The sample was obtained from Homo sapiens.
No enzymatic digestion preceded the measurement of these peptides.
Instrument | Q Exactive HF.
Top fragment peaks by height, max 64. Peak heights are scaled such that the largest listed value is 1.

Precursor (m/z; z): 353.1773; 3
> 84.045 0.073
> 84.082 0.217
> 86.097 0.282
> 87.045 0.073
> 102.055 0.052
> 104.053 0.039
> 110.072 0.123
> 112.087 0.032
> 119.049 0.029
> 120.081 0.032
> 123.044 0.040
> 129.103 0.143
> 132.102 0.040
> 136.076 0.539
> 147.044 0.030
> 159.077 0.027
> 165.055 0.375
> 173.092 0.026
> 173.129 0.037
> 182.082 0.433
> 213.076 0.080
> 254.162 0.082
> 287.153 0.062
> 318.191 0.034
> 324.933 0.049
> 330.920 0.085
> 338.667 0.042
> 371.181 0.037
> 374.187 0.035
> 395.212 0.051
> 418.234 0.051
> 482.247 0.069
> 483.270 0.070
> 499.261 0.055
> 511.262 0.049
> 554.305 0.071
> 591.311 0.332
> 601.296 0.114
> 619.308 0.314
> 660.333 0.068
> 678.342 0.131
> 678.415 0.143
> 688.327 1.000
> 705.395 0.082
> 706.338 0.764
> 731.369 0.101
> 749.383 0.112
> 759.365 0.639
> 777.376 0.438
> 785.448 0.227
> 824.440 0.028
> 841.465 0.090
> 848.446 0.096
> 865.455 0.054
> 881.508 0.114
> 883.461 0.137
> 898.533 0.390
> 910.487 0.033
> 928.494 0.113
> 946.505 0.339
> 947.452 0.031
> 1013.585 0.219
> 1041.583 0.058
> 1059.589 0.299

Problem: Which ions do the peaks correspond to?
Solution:
* 182.082 = y1
* 395.212 = b3
* 482.247 = b4
* 619.308 = b5
* 706.338 = b6
* 777.376 = b7
* 601.296 = b5-H2O
* 688.327 = b6-H2O
* 759.365 = b7-H2O
* 591.311 = a5
* 678.342 = a6
* 749.383 = a7
* 159.077 = internal SA
* 110.072 = imm(H)
* 112.087 = imm(R-NH3)
* 136.076 = imm(Y)

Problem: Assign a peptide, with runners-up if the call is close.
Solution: RTHSHSAVY [confident, 99%]

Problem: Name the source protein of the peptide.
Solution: Serine palmitoyltransferase 2 (SPTLC2, O15270), residues 399 to 407.